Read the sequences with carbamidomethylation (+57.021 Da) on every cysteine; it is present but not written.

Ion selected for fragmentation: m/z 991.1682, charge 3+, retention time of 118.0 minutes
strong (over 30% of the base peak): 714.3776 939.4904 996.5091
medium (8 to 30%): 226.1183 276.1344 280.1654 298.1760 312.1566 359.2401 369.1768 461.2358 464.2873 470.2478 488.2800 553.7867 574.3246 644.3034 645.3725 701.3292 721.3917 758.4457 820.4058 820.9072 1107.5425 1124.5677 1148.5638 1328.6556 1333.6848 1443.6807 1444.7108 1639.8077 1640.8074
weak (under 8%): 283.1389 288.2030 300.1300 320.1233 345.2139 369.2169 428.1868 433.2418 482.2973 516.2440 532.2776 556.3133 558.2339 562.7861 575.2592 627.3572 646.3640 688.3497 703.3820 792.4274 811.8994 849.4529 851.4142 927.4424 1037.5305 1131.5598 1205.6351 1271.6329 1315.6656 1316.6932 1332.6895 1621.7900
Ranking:
  AIPTVYLFQNGQPVDGFQGPQPEEAIR	almost certain, 99%
Mods: none | Molecular formula: C135H203N35O41 | Theoretical neutral mass: 2970.4876 Da | Bonds covered: 13 of 26 | Protein match: Chaperedoxin (cnoX, P77395) | Organism: Escherichia coli | Neutral mass: 2970.483 Da | Order not shown by the fragments: A1-V5, Y6-L7, F8-Q12, P13-V14, P20-Q21, P22-E23, I26-R27
Peak assignments:
- 288.2030: y2
- 359.2401: y3
- 488.2800: y4
- 714.3776: y6
- 939.4904: y8
- 470.2478: y8++
- 996.5091: y9
- 1124.5677: y10
- 562.7861: y10++
- 1271.6329: y11
- 1328.6556: y12
- 1443.6807: y13
- 1639.8077: y15
- 820.4058: y15++
- 1107.5425: y20++
- 482.2973: b5
- 758.4457: b7
- 1332.6895: b12
- 553.7867: y10-H2O++
- 1621.7900: y15-H2O
- 811.8994: y15-NH3++
- 464.2873: b5-H2O
- 1315.6656: b12-NH3
- 226.1183: internal QP
- 276.1344: internal FQ
- 280.1654: internal PTV-H2O
- 283.1389: internal GQP
- 298.1760: internal PTV
- 300.1300: internal QNG
- 312.1566: internal PVD
- 320.1233: internal DGF
- 369.1768: internal PVDG
- 428.1868: internal QNGQ
- 461.2358: internal PTVY
- 516.2440: internal PVDGF
- 574.3246: internal PTVYL
- 644.3034: internal PVDGFQ
- 721.3917: internal PTVYLF
- 820.9072: y15++ M+1
- 1333.6848: b12 M+1
- 1640.8074: y15 M+1

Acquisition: Species in the dataset: Escherichia coli and Bacillus subtilis subsp. subtilis 6051-HGW. Cell pellets lysed in SDS/DTT buffer at 95 °C, FASP tryptic digestion; 400-800 ng peptides on C18 precolumn and 50 cm PepMap C18 column, 140 min gradient, Q Exactive Plus, MS1 resolution 70,000, data-dependent MS/MS. The sample: strain: K12; material: cells; medium: M9 minimal medium with glucose; treatment: glucose-2-13C labeling; dose: 0% 13C2 glucose (natural abundance). Digestion: trypsin. MS2 spectra: HCD, acquired on Q Exactive Plus.